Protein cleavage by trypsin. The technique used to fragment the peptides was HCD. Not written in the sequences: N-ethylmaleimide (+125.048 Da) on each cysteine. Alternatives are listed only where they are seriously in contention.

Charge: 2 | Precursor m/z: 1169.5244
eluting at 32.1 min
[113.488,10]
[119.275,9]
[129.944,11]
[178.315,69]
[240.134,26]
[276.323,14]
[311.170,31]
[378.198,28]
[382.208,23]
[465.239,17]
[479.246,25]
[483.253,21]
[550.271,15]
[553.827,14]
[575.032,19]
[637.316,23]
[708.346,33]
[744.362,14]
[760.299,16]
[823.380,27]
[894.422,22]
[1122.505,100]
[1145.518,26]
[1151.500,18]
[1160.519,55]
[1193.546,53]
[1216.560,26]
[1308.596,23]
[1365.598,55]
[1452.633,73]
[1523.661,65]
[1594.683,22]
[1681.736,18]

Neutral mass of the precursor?
It comes to 2337.034 Da, via (m/z − 1.00728) × 2.

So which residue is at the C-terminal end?
K = lysine.

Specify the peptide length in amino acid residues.
Peptide length = 27 residues.

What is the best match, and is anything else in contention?
PAAAATSSSAASGDAPMADASATGSSK (0.99)

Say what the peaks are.
240.134: b3, 311.170: b4, 378.198: y4, 382.208: b5, 465.239: b6-18, 479.246: y5, 483.253: b6, 637.316: y7, 708.346: y8, 744.362: b9, 823.380: y9, 894.422: y10, 1122.505: y12, 1145.518: b14, 1160.519: p-18^2, 1193.546: y13, 1216.560: b15, 1308.596: y14, 1365.598: y15, 1452.633: y16, 1523.661: y17, 1594.683: y18, 1681.736: y19

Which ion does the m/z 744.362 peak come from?
Identity of m/z 744.362: b9 - the first 9 residues (PAAAATSSS), charge 1+.

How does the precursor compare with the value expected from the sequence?
Referenced to the computed m/z of 1169.5268, the error is -2.1 ppm.

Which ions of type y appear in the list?
y4, y5, y7, y8, y9, y10, y12, y13, y14, y15, y16, y17, y18 and y19.

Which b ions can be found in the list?
b3, b4, b5, b6, b9, b14 and b15.